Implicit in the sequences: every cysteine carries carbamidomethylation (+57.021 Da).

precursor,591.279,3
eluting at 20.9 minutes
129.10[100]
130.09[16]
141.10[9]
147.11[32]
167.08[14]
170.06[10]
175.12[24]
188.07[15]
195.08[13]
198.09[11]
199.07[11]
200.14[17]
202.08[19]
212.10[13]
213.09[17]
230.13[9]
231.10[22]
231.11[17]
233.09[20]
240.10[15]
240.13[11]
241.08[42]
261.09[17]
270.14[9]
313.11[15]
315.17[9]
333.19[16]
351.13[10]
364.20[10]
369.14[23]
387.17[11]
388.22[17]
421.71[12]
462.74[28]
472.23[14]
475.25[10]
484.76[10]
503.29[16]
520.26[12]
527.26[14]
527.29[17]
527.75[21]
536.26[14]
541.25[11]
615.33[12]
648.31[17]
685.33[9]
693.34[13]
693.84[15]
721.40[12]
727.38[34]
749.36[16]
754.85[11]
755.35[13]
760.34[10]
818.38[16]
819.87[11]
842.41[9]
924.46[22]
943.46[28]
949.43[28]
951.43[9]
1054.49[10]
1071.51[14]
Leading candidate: EEQSNIQTDHSGISAR
ID confidence: 99%
Mods: none; Theoretical neutral mass: 1770.8133 Da; Explained intensity: 33%; Bonds covered: 8 of 15; From protein: Dedicator of cytokinesis 2 (DOCK2, A0A671ULI5); Protein positions: 201-216; Measured neutral mass: 1770.815 Da; Order not fixed by the main ion series: E1-Q3, S4-I6, H10-S11, G12-I13, S14-A15
Explained peaks: 175.12 -> y1 | 333.19 -> y3 | 503.29 -> y5 | 727.38 -> y7 | 364.20 -> y7(2+) | 842.41 -> y8 | 421.71 -> y8(2+) | 943.46 -> y9 | 472.23 -> y9(2+) | 1071.51 -> y10 | 536.26 -> y10(2+) | 693.34 -> y13(2+) | 1054.49 -> y10-NH3 | 527.26 -> y10-H2O(2+) | 527.75 -> y10-NH3(2+) | 241.08 -> b2-H2O | 369.14 -> b3-H2O | 231.10 -> a2 | 315.17 -> int SNI | 693.84 -> y13(2+) isotope

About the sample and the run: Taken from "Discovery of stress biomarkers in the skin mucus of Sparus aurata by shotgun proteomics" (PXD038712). Species: Sparus aurata. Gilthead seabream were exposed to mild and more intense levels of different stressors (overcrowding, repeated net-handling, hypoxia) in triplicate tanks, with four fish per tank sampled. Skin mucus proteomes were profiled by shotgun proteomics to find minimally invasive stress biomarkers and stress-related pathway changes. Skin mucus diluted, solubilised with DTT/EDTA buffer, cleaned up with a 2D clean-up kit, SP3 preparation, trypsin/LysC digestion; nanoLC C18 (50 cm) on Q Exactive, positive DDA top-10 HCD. Sample details: material: skin mucus; treatment: hypoxia. Protein digestion was performed with trypsin. Acquisition instrument: Q Exactive.